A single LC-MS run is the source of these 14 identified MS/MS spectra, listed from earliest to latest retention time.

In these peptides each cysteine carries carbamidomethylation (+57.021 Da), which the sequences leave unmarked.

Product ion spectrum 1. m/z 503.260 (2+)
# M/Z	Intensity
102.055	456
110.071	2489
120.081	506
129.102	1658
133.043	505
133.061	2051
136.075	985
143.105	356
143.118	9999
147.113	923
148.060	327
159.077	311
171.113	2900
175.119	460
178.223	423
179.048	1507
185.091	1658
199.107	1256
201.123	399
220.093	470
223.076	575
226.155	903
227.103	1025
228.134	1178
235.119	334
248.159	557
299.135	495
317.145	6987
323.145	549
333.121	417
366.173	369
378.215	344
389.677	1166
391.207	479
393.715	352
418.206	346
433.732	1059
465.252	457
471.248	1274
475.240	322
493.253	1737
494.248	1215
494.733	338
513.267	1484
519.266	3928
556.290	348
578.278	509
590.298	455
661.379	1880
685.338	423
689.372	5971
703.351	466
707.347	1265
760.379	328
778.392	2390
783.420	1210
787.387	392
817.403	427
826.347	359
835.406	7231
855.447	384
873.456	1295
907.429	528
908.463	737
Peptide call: GLGAGHPVPSGG (99%)
Mods: none; Elemental formula: C43H68N14O14; Calculated monoisotopic mass: 1004.5039 Da; Share of listed intensity explained: 65%; Neutral mass: 1004.505 Da
Peaks accounted for:
110.07,imm H
133.06,y2
143.12,a2
171.11,b2
185.09,PS internal
220.09,y3
228.13,b3
235.12,HP internal
299.14,y4-H2O
317.15,y4
323.15,GAGH internal
391.21,GHPV internal
393.72,b9++
418.21,y10++
465.25,a6
475.24,b6-H2O
493.25,b6
494.25,precursor-H2O++
513.27,y6
590.30,b7
661.38,a8
689.37,b8
707.35,y8
760.38,y9-H2O
835.41,y10
855.45,b10-H2O
873.46,b10

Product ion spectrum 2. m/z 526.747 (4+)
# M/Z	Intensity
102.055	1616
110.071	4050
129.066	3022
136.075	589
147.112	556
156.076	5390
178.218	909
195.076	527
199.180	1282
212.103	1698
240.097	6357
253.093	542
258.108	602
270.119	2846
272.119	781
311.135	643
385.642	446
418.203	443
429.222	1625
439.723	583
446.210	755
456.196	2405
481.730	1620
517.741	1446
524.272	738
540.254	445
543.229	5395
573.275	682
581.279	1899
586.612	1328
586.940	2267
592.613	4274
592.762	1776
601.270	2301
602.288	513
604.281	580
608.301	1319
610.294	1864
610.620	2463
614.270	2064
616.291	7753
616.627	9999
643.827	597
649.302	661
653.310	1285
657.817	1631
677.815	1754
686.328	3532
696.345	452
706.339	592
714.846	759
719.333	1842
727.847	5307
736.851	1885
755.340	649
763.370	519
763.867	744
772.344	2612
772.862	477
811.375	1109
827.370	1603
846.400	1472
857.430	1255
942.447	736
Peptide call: EQAGRGPNQSHGIGTASWNH (99%)
Mods: none; Elemental formula: C87H130N32O30; Calculated monoisotopic mass: 2102.9631 Da; Share of listed intensity explained: 65%; Neutral mass: 2102.959 Da
Peaks accounted for:
102.06,a1
110.07,imm H
129.07,AG internal
156.08,y1
212.10,PN internal
240.10,b2-H2O
253.09,y2-NH3
258.11,b2
270.12,y2
272.12,y4++
311.14,b3-H2O
446.21,TASW internal
456.20,y3
540.25,y10++
543.23,y4
581.28,b6-H2O
592.61,y17+++
601.27,b12-H2O++
610.29,b12++
614.27,y5
616.29,y18+++
616.63,y18+++ isotope
657.82,b13-H2O++
686.33,b14-H2O++
696.35,b7
736.85,b15-H2O++
772.34,y7
772.86,b16-NH3++
942.45,y9

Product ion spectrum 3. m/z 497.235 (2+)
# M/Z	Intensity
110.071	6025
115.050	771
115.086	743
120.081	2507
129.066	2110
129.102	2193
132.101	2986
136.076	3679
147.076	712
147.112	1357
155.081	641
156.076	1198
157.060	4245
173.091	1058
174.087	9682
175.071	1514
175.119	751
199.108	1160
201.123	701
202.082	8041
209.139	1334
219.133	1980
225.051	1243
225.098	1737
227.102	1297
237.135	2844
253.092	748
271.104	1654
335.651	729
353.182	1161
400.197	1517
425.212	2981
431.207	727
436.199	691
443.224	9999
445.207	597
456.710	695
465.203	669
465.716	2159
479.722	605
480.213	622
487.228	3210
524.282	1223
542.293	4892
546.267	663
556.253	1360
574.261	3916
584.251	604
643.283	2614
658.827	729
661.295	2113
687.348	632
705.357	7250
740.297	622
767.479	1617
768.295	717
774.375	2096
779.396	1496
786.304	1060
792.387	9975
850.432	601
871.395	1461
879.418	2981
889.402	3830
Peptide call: NSSYVHSSL (99%)
Mods: none; Elemental formula: C42H64N12O16; Calculated monoisotopic mass: 992.4563 Da; Share of listed intensity explained: 67%; Neutral mass: 992.455 Da
Peaks accounted for:
110.07,imm H
132.10,y1
136.08,imm Y
147.08,SS-CO internal
157.06,SS-H2O internal
174.09,a2
175.07,SS internal
201.12,y2-H2O
202.08,b2
209.14,VH-CO internal
219.13,y2
225.10,HS internal
237.14,VH internal
271.10,b3-H2O
335.65,b6-H2O++
353.18,y6++
400.20,YVH internal
425.21,y4-H2O
431.21,y8-H2O++
443.22,y4
487.23,SYVH internal
524.28,y5-H2O
542.29,y5
687.35,y6-H2O
705.36,y6
774.38,y7-H2O
792.39,y7
879.42,y8

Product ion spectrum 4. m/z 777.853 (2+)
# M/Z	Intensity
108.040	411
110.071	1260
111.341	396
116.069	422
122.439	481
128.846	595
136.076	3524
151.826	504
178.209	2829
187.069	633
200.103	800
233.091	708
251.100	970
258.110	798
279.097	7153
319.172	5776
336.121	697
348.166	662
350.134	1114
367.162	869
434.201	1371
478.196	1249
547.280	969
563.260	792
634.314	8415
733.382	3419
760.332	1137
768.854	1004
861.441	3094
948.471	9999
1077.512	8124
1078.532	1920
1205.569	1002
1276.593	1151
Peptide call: YDAQESQVSLDGRS (99%)
Mods: none; Elemental formula: C63H99N19O27; Calculated monoisotopic mass: 1553.6958 Da; Share of listed intensity explained: 83%; Neutral mass: 1553.691 Da
Peaks accounted for:
136.08,imm Y
187.07,DA internal
200.10,AQ internal
251.10,a2
258.11,QE internal
279.10,b2
319.17,y3
350.13,b3
434.20,y4
478.20,b4
547.28,y5
634.31,y6
733.38,y7
768.85,precursor-H2O++
861.44,y8
948.47,y9
1077.51,y10
1078.53,y10 isotope
1205.57,y11

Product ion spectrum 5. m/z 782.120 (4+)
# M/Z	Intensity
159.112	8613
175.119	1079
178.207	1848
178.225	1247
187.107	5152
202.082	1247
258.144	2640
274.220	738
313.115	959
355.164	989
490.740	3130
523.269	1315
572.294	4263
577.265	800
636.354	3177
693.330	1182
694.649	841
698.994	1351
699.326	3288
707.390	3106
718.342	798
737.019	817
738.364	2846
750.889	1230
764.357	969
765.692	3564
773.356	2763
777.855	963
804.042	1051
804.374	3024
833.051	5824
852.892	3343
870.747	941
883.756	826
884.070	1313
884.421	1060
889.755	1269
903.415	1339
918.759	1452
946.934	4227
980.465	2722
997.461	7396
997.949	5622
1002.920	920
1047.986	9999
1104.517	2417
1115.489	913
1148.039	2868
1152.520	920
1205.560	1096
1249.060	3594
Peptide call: SVANSGLSDSLTTSTPRPSN(deam)GDSPSHPYHR (85%)
Mods: deamidation on N20; Elemental formula: C129H201N41O50; Calculated monoisotopic mass: 3124.4446 Da; Share of listed intensity explained: 77%; Neutral mass: 3124.451 Da
Peaks accounted for:
159.11,a2
175.12,y1
187.11,b2
202.08,NS internal
258.14,b3
355.16,b4-NH3
490.74,y8++
572.29,y4
698.99,y19+++
699.33,b8-NH3
765.69,y21+++
777.86,precursor-NH3++++
804.04,y22+++
804.37,y14++
833.05,y23+++
852.89,y15++
870.75,y24+++
884.42,b27+++
889.76,y25+++
903.42,y16++
918.76,y26+++
946.93,y17++
980.47,y8
997.46,y18++
997.95,y18++ isotope
1047.99,y19++
1104.52,y20++
1148.04,y21++
1152.52,y10
1205.56,y22++
1249.06,y23++

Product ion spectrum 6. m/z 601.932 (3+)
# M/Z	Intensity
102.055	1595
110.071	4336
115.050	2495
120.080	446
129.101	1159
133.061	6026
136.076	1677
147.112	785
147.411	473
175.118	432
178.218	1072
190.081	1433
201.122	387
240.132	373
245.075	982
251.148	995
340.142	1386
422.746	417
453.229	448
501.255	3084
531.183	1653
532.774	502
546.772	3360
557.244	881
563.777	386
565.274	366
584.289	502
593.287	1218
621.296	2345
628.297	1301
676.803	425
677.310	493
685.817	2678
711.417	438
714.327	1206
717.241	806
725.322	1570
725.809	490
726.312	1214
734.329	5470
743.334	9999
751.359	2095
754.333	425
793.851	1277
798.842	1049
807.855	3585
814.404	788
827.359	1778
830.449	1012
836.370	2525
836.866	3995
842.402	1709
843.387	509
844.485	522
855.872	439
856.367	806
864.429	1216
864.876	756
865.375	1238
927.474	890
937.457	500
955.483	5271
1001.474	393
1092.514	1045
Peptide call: EDIRDNVIHYDDEGGG (99%)
Mods: none; Elemental formula: C74H110N22O31; Calculated monoisotopic mass: 1802.7707 Da; Share of listed intensity explained: 74%; Neutral mass: 1802.774 Da
Peaks accounted for:
102.06,a1
110.07,imm H
115.05,y2-H2O
133.06,y2
136.08,imm Y
190.08,y3
245.08,b2
251.15,IH internal
340.14,b3-H2O
531.18,HYDD internal
546.77,b9++
628.30,b10++
676.80,b11-H2O++
677.31,b11-NH3++
685.82,b11++
725.32,b6-H2O
726.31,b6-NH3
734.33,b12-H2O++
743.33,b6
798.84,b13-H2O++
807.86,b13++
814.40,a7
827.36,b14-H2O++
836.37,b14++
836.87,b14++ isotope
842.40,b7
855.87,b15-H2O++
856.37,b15-NH3++
864.88,b15++
865.38,b15++ isotope
937.46,b8-H2O
955.48,b8
1092.51,b9

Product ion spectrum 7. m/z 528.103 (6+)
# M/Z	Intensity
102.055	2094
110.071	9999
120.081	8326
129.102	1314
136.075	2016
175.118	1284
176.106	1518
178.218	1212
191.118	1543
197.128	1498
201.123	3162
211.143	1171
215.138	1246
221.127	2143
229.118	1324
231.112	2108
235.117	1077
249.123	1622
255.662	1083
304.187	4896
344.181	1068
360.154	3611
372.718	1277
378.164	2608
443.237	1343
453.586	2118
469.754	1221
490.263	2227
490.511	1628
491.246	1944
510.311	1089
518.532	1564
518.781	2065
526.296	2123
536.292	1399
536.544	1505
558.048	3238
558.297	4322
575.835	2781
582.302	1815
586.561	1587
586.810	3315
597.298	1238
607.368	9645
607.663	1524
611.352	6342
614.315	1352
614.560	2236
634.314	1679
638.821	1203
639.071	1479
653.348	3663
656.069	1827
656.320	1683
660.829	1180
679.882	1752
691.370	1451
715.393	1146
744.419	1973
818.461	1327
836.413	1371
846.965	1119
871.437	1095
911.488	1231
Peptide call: FTELSNENSALHEVYAHAVLGHHPHVVR (99%)
Mods: none; Elemental formula: C141H211N43O41; Calculated monoisotopic mass: 3162.5748 Da; Share of listed intensity explained: 60%; Neutral mass: 3162.574 Da
Peaks accounted for:
102.06,imm E
110.07,imm H
120.08,imm F
136.08,imm Y
175.12,y1
201.12,LS internal
221.13,a2
229.12,EV internal
231.11,b2-H2O
235.12,HP internal
249.12,b2
255.66,y4++
304.19,y5++
344.18,TEL internal
360.15,b3-H2O
372.72,y6++
378.16,b3
453.59,y12+++
469.75,y8++
491.25,b4
510.31,y4
526.30,y9++
575.84,y10++
607.37,y5
607.66,y16+++
611.35,y11++
653.35,y17+++
679.88,y12++
715.39,y13++
744.42,y6

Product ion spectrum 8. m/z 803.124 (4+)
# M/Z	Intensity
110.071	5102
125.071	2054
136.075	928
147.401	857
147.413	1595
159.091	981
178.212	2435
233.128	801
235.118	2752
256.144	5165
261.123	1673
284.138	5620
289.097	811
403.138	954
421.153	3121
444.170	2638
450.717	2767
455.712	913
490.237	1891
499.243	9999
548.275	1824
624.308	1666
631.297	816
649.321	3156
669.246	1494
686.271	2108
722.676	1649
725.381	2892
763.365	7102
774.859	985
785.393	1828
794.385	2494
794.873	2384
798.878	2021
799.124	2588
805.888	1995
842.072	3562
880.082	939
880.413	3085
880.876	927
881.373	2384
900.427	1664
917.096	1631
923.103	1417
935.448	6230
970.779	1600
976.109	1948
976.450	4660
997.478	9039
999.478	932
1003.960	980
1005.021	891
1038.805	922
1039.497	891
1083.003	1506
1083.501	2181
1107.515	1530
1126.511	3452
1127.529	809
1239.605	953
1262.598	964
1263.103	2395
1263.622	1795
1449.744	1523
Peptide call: PWCQNPYVSAHPYCPLIEPHNTSTAGGR (99%)
Mods: only the fixed ones; Elemental formula: C141H205N41O42S2; Calculated monoisotopic mass: 3208.4607 Da; Share of listed intensity explained: 78%; Neutral mass: 3208.467 Da
Peaks accounted for:
110.07,imm H
136.08,imm Y
159.09,imm W
233.13,PY-CO internal
235.12,HP internal
256.14,a2
261.12,PY internal
284.14,b2
289.10,CQ internal
403.14,CQN internal
421.15,PYC internal
444.17,b3
450.72,y9++
490.24,y10-H2O++
499.24,y10++
548.28,y6
631.30,PYCPL internal
649.32,y7
669.25,b5-NH3
686.27,b5
725.38,y14++
763.37,y8
798.88,precursor-NH3++++
799.12,precursor-NH3++++ isotope
842.07,y23+++
880.08,y24+++
880.88,b14++
900.43,y9
917.10,b23+++
935.45,y17++
976.11,y26+++
976.45,y26+++ isotope
997.48,y10
1003.96,y18++
1039.50,y19++
1083.00,y20++
1083.50,y20++ isotope
1126.51,y11
1127.53,y11 isotope
1239.61,y12
1262.60,y23++
1263.10,y23++ isotope
1263.62,y23++ 2nd isotope
1449.74,y14

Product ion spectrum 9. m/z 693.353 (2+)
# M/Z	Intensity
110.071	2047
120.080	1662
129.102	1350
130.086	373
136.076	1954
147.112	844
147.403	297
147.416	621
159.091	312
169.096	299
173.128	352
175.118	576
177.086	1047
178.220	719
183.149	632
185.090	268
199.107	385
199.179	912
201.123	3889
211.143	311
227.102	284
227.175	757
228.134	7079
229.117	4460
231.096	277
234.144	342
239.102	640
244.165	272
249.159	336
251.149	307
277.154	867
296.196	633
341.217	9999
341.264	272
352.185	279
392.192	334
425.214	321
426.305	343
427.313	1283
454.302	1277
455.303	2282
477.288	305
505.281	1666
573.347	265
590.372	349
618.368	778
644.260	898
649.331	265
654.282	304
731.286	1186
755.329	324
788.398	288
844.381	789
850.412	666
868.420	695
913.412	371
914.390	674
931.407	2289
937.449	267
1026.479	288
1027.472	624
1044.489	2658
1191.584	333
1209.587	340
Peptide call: DLIISISHDNTSA (90%)
Mods: none; Elemental formula: C58H96N16O23; Calculated monoisotopic mass: 1384.6834 Da; Share of listed intensity explained: 33%; Neutral mass: 1384.691 Da
Peaks accounted for:
110.07,imm H
177.09,y2
201.12,a2
229.12,b2
425.21,SISH internal
644.26,y6
731.29,y7
844.38,y8
913.41,y9-H2O
914.39,y9-NH3
931.41,y9
1026.48,y10-H2O
1027.47,y10-NH3
1044.49,y10
1191.58,b11-H2O
1209.59,b11

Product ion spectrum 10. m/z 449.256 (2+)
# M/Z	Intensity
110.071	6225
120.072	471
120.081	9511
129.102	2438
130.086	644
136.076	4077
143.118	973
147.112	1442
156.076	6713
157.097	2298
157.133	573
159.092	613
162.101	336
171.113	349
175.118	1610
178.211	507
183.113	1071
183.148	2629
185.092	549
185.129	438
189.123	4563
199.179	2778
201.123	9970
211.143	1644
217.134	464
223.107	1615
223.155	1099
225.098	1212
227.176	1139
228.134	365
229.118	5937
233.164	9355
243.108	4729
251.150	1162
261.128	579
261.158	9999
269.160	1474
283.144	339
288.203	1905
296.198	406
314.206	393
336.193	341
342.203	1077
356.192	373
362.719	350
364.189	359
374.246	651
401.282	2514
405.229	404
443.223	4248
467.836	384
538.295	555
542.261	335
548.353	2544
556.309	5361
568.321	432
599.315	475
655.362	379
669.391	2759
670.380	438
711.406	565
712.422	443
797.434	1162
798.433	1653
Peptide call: DLIISISH (99%)
Mods: none; Elemental formula: C40H68N10O13; Calculated monoisotopic mass: 896.4967 Da; Share of listed intensity explained: 37%; Neutral mass: 896.497 Da
Peaks accounted for:
110.07,imm H
156.08,y1
201.12,a2
225.10,y2-H2O
229.12,b2
243.11,y2
314.21,a3
342.20,b3
356.19,y3
443.22,y4
538.30,y5-H2O
556.31,y5
669.39,y6

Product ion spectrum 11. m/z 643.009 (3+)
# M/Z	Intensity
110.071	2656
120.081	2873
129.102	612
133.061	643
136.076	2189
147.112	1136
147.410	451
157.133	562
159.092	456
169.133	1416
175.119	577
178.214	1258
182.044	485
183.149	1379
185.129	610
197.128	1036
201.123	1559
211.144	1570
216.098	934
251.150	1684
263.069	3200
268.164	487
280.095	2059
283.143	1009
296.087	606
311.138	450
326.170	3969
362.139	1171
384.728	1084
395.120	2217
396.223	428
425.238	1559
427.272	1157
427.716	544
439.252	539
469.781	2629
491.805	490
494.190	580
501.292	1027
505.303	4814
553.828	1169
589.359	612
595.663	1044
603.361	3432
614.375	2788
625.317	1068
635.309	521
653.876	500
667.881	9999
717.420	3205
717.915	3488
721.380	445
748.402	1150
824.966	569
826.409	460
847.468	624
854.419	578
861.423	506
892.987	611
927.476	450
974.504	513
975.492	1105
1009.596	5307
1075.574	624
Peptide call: HLLHLPGLGAPVEVVDM(ox)GG (99%)
Mods: oxidation on M17; Elemental formula: C86H139N23O25S; Calculated monoisotopic mass: 1926.0033 Da; Share of listed intensity explained: 70%; Neutral mass: 1926.005 Da
Peaks accounted for:
110.07,imm H
133.06,y2
169.13,PV-CO internal
183.15,LP-CO internal
197.13,PV internal
211.14,LP internal
216.10,y3-CH4SO
251.15,b2
263.07,DM(ox) internal
268.16,LPG internal
280.10,y3
326.17,PVE internal
362.14,VDM(ox) internal
384.73,b7++
395.12,y4
396.22,PGLGA internal
425.24,PVEV internal
469.78,b9++
494.19,y5
501.29,b4
505.30,b10++
553.83,b11++
603.36,b12++
614.38,b5
667.88,b13++
717.42,b14++
717.92,b14++ isotope
854.42,y9-CH4SO
1009.60,b10

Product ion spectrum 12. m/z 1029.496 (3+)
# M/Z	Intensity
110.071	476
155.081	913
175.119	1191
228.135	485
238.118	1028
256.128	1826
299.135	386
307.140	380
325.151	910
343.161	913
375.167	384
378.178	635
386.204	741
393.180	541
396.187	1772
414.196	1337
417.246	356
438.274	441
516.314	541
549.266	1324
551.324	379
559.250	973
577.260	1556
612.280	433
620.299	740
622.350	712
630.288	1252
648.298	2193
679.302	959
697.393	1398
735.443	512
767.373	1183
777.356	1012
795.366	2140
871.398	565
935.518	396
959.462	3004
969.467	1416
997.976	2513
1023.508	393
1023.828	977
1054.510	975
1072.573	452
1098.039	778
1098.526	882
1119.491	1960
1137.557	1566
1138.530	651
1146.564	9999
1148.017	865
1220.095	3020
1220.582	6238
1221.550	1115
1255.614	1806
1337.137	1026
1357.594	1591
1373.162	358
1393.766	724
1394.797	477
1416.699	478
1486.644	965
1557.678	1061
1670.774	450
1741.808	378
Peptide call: PGTSAYAFPSLGPVALAEHTCPCGEVLER (99%)
Mods: only the fixed ones; Elemental formula: C135H208N36O43S2; Calculated monoisotopic mass: 3085.4637 Da; Share of listed intensity explained: 88%; Neutral mass: 3085.466 Da
Peaks accounted for:
110.07,imm H
155.08,b2
175.12,y1
228.14,a3
238.12,b3-H2O
256.13,b3
325.15,b4-H2O
343.16,b4
386.20,a5
393.18,SAYA internal
396.19,b5-H2O
414.20,b5
417.25,y3
516.31,y4
549.27,a6
551.32,PSLGPV internal
559.25,b6-H2O
577.26,b6
620.30,a7
630.29,b7-H2O
648.30,b7
679.30,y11++
767.37,a8
777.36,b8-H2O
795.37,b8
871.40,y15++
959.46,y8
969.47,y17++
997.98,y18++
1023.83,precursor-NH3+++
1054.51,y19++
1098.04,y20++
1098.53,y20++ isotope
1119.49,y9
1137.56,y21-H2O++
1146.56,y21++
1220.10,y22++
1220.58,y22++ isotope
1221.55,b24++
1255.61,y23++
1337.14,y24++
1357.59,y11
1416.70,b15
1486.64,y12
1557.68,y13
1670.77,y14
1741.81,y15

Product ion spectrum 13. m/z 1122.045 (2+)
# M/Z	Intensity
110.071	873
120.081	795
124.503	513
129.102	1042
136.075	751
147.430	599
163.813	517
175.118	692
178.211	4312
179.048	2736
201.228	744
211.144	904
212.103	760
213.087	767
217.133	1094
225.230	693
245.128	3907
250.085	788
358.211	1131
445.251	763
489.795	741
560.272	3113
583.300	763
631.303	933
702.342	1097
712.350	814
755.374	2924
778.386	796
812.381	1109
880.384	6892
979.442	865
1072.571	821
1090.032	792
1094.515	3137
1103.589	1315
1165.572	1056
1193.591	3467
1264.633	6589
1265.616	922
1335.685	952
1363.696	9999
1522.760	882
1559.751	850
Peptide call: VIEEHFGPNAVAVPFLSDAAC (90%)
Mods: only the fixed ones; Elemental formula: C101H151N25O31S; Calculated monoisotopic mass: 2242.0729 Da; Share of listed intensity explained: 70%; Neutral mass: 2242.075 Da
Peaks accounted for:
110.07,imm H
120.08,imm F
179.05,y1
212.10,PN internal
217.13,PF-CO internal
245.13,PF internal
250.09,y2
358.21,PFL internal
560.27,PFLSD internal
631.30,PFLSDA internal
755.37,b6
812.38,b7
880.38,y8
979.44,y9
1094.52,b10
1193.59,b11
1264.63,b12
1265.62,b12 isotope
1335.69,a13
1363.70,b13

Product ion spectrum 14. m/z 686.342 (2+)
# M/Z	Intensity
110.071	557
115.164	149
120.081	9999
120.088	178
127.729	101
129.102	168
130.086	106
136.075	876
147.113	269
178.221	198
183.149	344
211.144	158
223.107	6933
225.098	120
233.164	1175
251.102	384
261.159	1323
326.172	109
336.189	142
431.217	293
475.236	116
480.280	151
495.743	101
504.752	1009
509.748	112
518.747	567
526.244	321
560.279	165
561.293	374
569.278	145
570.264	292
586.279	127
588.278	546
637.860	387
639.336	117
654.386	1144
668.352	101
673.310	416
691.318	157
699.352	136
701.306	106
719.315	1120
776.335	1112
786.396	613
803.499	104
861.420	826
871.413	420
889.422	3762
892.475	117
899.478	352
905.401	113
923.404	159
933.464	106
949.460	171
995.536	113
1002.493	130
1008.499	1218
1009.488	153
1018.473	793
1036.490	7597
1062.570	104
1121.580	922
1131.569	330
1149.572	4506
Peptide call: SYLSHMGLFLFG (99%)
Mods: none; Elemental formula: C66H94N14O16S; Calculated monoisotopic mass: 1370.6693 Da; Share of listed intensity explained: 87%; Neutral mass: 1370.669 Da
Peaks accounted for:
110.07,imm H
120.08,imm F
136.08,imm Y
223.11,y2
225.10,SH internal
233.16,LF-CO internal
251.10,b2
261.16,LF internal
336.19,y3
495.74,y9-H2O++
504.75,y9++
509.75,b9-H2O++
518.75,b9++
560.28,a5
561.29,y10++
570.26,b5-H2O
588.28,b5
691.32,a6
701.31,b6-H2O
719.32,b6
776.34,b7
861.42,a8
871.41,b8-H2O
889.42,b8
1008.50,y9
1009.49,y9 isotope
1018.47,b9-H2O
1036.49,b9
1121.58,y10
1131.57,b10-H2O
1149.57,b10

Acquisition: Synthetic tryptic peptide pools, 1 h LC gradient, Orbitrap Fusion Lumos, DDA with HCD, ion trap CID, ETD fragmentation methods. Recorded for this sample: run type: standard; material: synthetic tryptic peptide pool. Fragmentation | HCD. No biological sample was used; the peptides were synthesised.